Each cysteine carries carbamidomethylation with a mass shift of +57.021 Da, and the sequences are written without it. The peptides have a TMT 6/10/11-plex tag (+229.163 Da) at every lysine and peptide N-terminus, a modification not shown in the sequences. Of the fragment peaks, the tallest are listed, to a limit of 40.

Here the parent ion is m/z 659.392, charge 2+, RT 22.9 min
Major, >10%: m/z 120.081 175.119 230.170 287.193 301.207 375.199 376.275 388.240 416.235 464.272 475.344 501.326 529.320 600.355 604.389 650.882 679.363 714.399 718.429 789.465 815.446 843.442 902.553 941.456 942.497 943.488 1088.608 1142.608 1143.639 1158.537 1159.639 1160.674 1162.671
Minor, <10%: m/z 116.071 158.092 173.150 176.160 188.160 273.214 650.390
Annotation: cleaved tag at 230.170 | b1 at 287.193 | y1 at 376.275 | a2 at 388.240 | b2 at 416.235 | y2 at 475.344 | a3 at 501.326 | b3 at 529.320 | b4 at 600.355 | y3 at 604.389 | parent-H2O²⁺ at 650.390 | parent-NH3²⁺ at 650.882 | b5 at 714.399 | y4 at 718.429 | y5 at 789.465 | a6 at 815.446 | b6 at 843.442 | y6 at 902.553
Ranking:
1) GELANEVK: 99%
Mods: only the fixed ones | Chemical formula: C52[13C]8H102N12[15N]2O18 | Monoisotopic mass: 1316.7706 Da | Bonds covered: 7 of 7 | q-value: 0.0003 | Source protein: Myosin-9 (MYH9, P35579) | Position in protein: 1227-1234 | Order taken from the database: none

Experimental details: Biological source: Homo sapiens. Sample conditions: run type: fraction series; material: synovial tissue; mixed groups: rheumatoid arthritis pools and osteoarthritis pools; extract: high pH reversed-phase peptide fraction. For digestion, trypsin was used. Data were collected with HCD fragmentation on Q Exactive.